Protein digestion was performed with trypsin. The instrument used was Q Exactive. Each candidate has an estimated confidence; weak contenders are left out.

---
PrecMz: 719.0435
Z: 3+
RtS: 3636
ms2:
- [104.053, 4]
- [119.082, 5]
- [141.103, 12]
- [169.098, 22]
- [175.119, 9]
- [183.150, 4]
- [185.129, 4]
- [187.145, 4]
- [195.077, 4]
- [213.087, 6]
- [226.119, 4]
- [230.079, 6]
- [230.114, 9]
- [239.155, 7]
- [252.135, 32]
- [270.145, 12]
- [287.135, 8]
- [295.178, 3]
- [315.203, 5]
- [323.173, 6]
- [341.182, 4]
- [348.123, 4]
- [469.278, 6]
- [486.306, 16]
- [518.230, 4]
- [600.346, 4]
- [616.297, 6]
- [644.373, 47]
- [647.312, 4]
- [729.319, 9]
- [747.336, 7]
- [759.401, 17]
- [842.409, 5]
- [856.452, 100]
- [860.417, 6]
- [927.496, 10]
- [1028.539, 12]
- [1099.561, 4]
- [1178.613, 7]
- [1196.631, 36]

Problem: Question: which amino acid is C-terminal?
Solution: R = arginine.

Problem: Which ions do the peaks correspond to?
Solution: y1 +R = 175.119; y4 +PIT = 486.306; y6 +GT = 644.373; y7 +D = 759.401; y8 +P = 856.452; y9 +A = 927.496; y10 +T = 1028.539; y12 +PA = 1196.631; b2 +TQ = 230.114; b3 +G = 287.135; b6 +LTD = 616.297; b7 +M = 747.336; b8 +I = 860.417; y4-NH3 = 469.278; y12-H2O = 1178.613; b2-NH3 = 213.087; b7-H2O = 729.319; b8-H2O = 842.409; PA-CO internal = 141.103; PA internal = 169.098; PAT-H2O internal = 252.135; PAT internal = 270.145; PATA internal = 341.182; TDM internal = 348.123; imm M = 104.053

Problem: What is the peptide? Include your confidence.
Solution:
#1 TQGLTDMIVPATAPDGTPITR	high, 99%

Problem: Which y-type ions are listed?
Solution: y1, y4, y6, y7, y8, y9, y10 and y12.